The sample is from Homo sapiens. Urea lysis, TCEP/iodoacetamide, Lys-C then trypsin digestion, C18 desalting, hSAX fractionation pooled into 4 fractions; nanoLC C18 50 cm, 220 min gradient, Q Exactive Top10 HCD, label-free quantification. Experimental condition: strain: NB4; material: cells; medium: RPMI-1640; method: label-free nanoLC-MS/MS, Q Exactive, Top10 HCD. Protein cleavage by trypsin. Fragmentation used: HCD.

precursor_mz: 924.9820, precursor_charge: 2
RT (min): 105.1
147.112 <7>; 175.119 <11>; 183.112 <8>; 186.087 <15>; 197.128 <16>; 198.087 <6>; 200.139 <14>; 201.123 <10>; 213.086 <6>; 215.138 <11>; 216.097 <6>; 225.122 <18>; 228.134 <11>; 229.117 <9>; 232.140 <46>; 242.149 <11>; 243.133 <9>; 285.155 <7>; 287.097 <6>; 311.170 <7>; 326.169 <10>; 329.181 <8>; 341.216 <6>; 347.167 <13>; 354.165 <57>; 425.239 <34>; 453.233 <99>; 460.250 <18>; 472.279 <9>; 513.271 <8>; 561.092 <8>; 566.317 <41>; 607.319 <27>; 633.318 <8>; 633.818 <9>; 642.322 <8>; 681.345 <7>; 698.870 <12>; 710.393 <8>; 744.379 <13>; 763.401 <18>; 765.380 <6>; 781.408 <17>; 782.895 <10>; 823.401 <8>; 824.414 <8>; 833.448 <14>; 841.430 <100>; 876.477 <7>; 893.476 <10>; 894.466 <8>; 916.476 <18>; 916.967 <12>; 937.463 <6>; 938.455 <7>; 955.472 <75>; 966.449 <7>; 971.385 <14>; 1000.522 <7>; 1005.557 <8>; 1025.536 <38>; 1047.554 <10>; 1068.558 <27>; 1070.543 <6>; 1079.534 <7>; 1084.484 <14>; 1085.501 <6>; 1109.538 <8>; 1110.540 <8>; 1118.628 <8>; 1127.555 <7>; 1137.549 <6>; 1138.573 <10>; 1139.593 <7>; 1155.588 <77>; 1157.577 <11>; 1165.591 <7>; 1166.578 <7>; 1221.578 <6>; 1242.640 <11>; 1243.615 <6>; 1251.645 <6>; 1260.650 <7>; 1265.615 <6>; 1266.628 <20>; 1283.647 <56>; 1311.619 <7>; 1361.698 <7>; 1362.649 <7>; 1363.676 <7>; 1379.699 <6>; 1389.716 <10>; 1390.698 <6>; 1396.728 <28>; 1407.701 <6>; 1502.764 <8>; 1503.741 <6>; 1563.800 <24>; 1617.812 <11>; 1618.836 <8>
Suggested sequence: [Gln->pyro-Glu]-QLEVLQSINPHFLDGR (near certain)
PTMs: cyclisation to pyroglutamate on the N-terminus | Formula: C83H129N23O25 | Calculated monoisotopic mass: 1847.9530 Da | Mass error: -1.9 ppm | Intensity explained: 69% | Bond coverage: 14 of 15 | Species: Homo sapiens | Observed mass: 1847.949 Da | Residues whose order the peaks leave open: Q1-L2
Assignments:
mz,ion
175.119,y1
232.140,y2
347.167,y3
460.250,y4
607.319,y5
744.379,y6
841.430,y7
955.472,y8
1068.558,y9
1155.588,y10
1283.647,y11
642.322,y11 2+
1396.728,y12
698.870,y12 2+
225.122,b2
354.165,b3
453.233,b4
566.317,b5
781.408,b7
1242.640,b11
1389.716,b12
1617.812,b14
937.463,y8-H2O
1266.628,y11-NH3
633.318,y11-H2O 2+
633.818,y11-NH3 2+
1379.699,y12-NH3
763.401,b7-H2O
876.477,b8-H2O
197.128,a2
326.169,a3
425.239,a4
916.476,p-NH3 2+
183.112,internal SI-H2O
198.087,internal QS-H2O
200.139,internal IN-CO
201.123,internal SI
215.138,internal LE-CO
216.097,internal QS
228.134,internal IN
229.117,internal EV
242.149,internal LQ
243.133,internal LE
311.170,internal LQS-H2O
329.181,internal LQS
341.216,internal VLQ